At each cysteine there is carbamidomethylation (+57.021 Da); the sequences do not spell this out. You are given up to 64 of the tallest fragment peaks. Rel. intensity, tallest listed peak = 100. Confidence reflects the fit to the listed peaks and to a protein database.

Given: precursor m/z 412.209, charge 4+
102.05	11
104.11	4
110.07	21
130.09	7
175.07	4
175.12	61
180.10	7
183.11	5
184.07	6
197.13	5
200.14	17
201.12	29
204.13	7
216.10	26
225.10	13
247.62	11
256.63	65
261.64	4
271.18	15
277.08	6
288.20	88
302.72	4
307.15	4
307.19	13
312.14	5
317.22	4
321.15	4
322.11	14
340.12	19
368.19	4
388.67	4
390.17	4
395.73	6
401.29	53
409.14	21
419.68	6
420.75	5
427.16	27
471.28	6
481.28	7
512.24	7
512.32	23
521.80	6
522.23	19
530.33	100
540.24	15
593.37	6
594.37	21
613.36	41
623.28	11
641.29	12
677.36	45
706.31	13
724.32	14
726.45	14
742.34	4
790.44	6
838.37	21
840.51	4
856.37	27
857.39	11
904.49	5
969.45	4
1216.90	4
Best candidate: DSHSLTTNIM[+15.9949]EILR (99%)
Theoretical neutral mass: 1644.8141 Da
Bonds covered: 11 of 13
From protein: Fibrinogen alpha chain (FGA, P02671)
Location: 101-114
Protein's organism: Homo sapiens
Observed mass: 1644.807 Da
Peak assignments: 530.33 y4, 288.20 y2, 175.12 y1, 401.29 y3, 677.36 y5, 613.36 y5-CH4SO, 201.12 SL internal, 856.37 b8, 427.16 b4, 216.10 TN internal, 512.32 y4-H2O, 110.07 imm H, 409.14 b4-H2O, 838.37 b8-H2O, 522.23 b5-H2O, 340.12 b3, 540.24 b5, 271.18 y2-NH3, 724.32 b7-H2O, 726.45 y6-CH4SO, 322.11 b3-H2O, 225.10 SH internal, 641.29 b6, 623.28 b11^2+, 102.05 imm E, 512.24 a5, 790.44 y6, 277.08 M[+15.9949]E internal, 419.68 b8-H2O^2+, 395.73 y6^2+, 312.14 b6-H2O^2+, 183.11 SL-H2O internal, 904.49 y7, 969.45 b9, 742.34 b7, 321.15 b6^2+, 390.17 IM[+15.9949]E internal, 175.07 a2

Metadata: The sample was taken from Homo sapiens. The protease used was trypsin. The fragmentation method was HCD.